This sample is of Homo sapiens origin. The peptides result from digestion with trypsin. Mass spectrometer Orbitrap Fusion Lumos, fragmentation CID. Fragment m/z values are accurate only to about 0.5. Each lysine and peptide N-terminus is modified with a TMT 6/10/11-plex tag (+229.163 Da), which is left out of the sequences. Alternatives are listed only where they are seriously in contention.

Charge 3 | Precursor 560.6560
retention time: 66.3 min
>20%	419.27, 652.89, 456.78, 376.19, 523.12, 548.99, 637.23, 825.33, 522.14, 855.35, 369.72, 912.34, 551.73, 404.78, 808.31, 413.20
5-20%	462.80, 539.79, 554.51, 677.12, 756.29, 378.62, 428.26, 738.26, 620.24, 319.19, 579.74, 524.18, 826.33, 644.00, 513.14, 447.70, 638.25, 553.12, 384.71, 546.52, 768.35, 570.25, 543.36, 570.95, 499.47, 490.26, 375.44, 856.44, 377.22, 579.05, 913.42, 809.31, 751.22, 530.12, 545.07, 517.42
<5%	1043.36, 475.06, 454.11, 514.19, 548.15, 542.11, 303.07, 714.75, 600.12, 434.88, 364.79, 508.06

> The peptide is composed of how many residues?
Peptide length = 11 residues.

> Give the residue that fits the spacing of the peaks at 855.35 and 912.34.
Measured gap 56.99 versus residue mass 57.02: a match to glycine (G).

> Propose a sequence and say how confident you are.
VTQPTVGMNFK
Conf.: almost certain

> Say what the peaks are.
y1+: 376.19
y2+: 523.12
y3+: 637.23
y3++: 319.19
y4+: 768.35
y4++: 384.71
y5+: 825.33
y5++: 413.20
y6++: 462.80
b5+: 756.29
b5++: 378.62
b6+: 855.35
b6++: 428.26
b7+: 912.34
b7++: 456.78
b8+: 1043.36
b8++: 522.14
b9++: 579.74
b10++: 652.89
y3-NH3+: 620.24
y4-NH3+: 751.22
y5-NH3+: 808.31
b5-H2O+: 738.26
b5-H2O++: 369.72
b6-H2O++: 419.27
b7-H2O++: 447.70
b9-H2O++: 570.25
a3+: 530.12
y7++ or b8-H2O++: 513.14
prec-H2O+++: 554.51
y1+ isotope: 377.22
y2+ isotope: 524.18
y5-NH3+ isotope: 809.31
y5+ isotope: 826.33
b6+ isotope: 856.44
b7+ isotope: 913.42

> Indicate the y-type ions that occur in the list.
y1, y2, y3, y4, y5 and y6.

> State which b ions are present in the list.
b5, b6, b7, b8, b9 and b10.

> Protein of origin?
Small ribosomal subunit protein eS17 (RPS17, P08708), residues 119 to 129.

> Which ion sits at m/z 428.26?
The ion b6++ accounts for m/z 428.26: the first 6 residues (VTQPTV), charge 2+.